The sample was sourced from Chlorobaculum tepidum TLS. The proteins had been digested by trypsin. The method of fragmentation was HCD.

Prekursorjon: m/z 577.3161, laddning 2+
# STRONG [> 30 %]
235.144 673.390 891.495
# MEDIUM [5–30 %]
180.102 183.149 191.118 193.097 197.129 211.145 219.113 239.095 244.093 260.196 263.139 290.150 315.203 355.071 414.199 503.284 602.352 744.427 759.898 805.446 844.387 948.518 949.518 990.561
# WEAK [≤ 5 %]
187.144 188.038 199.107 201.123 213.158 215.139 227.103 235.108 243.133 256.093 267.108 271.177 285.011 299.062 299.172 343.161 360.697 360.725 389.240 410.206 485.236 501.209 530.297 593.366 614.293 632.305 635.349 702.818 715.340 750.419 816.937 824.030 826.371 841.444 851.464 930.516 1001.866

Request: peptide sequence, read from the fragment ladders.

The precursor m/z of 577.3161 at charge 2+ translates to a neutral mass of 1152.618 Da.

y ladder from the C-terminus, baseline water + proton = 19.018:
y2 260.196: +241.178 = a gap consistent with K + L/I
y3 389.240: +129.044 = E
y4 503.284: +114.044 = N
y5 602.352: +99.068 = V
y6 673.390: +71.038 = A
y7 744.427: +71.037 = A
y8 891.495: +147.068 = F
y9 990.561: +99.066 = V
Mass difference, last y ion to MH+: 163.06 = Y

b series, reading in from the N-terminus, initial value a proton (1.007):
b2 263.139: +262.132 = a gap consistent with V + Y
b3 410.206: +147.067 = F

Sequence with mass gaps: YVFAAVNE<241.178>.

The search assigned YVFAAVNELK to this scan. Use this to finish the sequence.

241.178 = LK (calculated 241.179)
The whole peptide comes to 1152.618 Da, against 1152.618 measured.

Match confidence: 0.99
Labelled peaks: internal-FA-CO 191.12, internal-EL-CO 215.14, internal-FA 219.11, a2 235.14, internal-EL 243.13, internal-NE 244.09, y2 260.20, b2 263.14, internal-FAA 290.15, internal-VNE 343.16, y3 389.24, b3 410.21, internal-AVNE 414.20, y4 503.28, y5 602.35, y6 673.39, y7 744.43, y8 891.50, y9 990.56